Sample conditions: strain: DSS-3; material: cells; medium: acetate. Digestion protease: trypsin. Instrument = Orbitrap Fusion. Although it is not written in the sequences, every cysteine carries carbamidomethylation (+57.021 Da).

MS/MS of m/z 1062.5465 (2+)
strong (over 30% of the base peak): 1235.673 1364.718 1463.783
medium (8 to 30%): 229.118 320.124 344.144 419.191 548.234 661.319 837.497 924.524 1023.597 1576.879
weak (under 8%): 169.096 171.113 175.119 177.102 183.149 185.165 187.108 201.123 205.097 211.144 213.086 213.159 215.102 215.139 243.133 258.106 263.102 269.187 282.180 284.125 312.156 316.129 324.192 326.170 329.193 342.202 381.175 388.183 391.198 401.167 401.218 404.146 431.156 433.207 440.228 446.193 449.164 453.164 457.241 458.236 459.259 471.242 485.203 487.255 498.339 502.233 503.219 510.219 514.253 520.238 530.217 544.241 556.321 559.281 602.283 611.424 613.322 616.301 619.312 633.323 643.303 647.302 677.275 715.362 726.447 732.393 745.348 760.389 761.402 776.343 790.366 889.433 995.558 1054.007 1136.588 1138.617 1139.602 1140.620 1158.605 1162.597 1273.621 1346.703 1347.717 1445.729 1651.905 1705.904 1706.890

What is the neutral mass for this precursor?
It comes to 2123.078 Da, via (m/z − 1.00728) × 2.

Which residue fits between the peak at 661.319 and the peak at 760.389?
The interval measures 99.070 and matches valine (V), residue mass 99.068.

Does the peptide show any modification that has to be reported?
No.

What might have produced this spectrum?
GFDVEIVEPDVSPLAVQGPR, 99%

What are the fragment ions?
169.096: VS-H2O internal; 171.113: AV internal; 175.119: y1+; 177.102: a2+; 183.149: PL-CO internal; 185.165: IV-CO internal; 187.108: VS internal; 201.123: VE-CO internal; 205.097: b2+; 211.144: PL internal; 213.086: PD internal; 213.159: IV internal; 215.102: DV internal; 215.139: EI-CO internal; 229.118: VE internal; 243.133: EI internal; 263.102: FD internal; 282.180: PLA internal; 312.156: PDV internal; 320.124: b3+; 324.192: VEI-H2O internal; 326.170: VEP internal; 329.193: y3+; 342.202: VEI internal; 344.144: DVE internal; 391.198: a4+; 419.191: b4+; 440.228: y4-NH3+; 471.242: EIVE internal; 520.238: a5+; 530.217: b5-H2O+; 548.234: b5+; 556.321: y5+; 633.323: a6+; 643.303: b6-H2O+; 661.319: b6+; 732.393: y14++; 760.389: b7+; 837.497: y8+; 889.433: b8+; 924.524: y9+; 1023.597: y10+; 1138.617: y11+; 1235.673: y12+; 1346.703: y13-H2O+; 1347.717: y13-H2O+ iso1; 1364.718: y13+; 1463.783: y14+; 1576.879: y15+; 1705.904: y16+